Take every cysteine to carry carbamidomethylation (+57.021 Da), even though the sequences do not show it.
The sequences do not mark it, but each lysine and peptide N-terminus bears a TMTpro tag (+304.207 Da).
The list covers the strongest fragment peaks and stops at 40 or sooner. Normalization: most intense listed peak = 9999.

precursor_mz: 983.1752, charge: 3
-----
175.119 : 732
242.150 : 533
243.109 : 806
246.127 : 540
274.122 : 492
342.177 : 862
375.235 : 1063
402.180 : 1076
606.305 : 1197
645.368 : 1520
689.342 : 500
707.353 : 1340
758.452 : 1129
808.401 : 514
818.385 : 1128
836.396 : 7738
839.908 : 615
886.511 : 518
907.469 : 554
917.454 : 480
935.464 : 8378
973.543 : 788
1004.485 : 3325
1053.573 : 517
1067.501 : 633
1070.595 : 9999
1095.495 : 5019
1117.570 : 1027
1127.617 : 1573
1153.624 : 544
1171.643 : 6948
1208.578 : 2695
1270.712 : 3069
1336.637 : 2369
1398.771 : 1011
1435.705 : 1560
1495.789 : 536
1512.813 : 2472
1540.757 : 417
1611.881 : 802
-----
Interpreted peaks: 175.119 y1 +R, 375.235 y3 +SL, 645.368 y6 +GNV, 758.452 y7 +L, 886.511 y8 +Q, 973.543 y9 +S, 1070.595 y10 +P, 1171.643 y11 +T, 1270.712 y12 +V, 1398.771 y13 +Q, 1512.813 y14 +N, 1611.881 y15 +V, 606.305 b3 +GED, 707.353 b4 +T, 836.396 b5 +E, 935.464 b6 +V, 1095.495 b7 +C, 1208.578 b8 +L, 1336.637 b9 +Q, 1435.705 b10 +V, 1053.573 y10-NH3, 1153.624 y11-H2O, 1495.789 y14-NH3, 689.342 b4-H2O, 818.385 b5-H2O, 917.454 b6-H2O, 808.401 a5, 907.469 a6, 1067.501 a7, 242.150 int. LQ, 243.109 int. NQ, 246.127 int. CL-CO, 274.122 int. CL, 342.177 int. QVN, 402.180 int. CLQ
Best candidate: GEDTEVCLQVNQVTPSQLGNVSLR
Conf.: near certain, 99%
Modified residues: only the fixed ones
Residues the ladder does not order: G1-D3, G19-V21, S22-L23

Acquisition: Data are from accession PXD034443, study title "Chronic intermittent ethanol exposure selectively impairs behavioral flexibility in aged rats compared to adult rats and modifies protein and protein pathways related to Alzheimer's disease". The origin of the sample is Rattus norvegicus. Proteins were digested with trypsin. What were the spectra measured on? Q Exactive HF.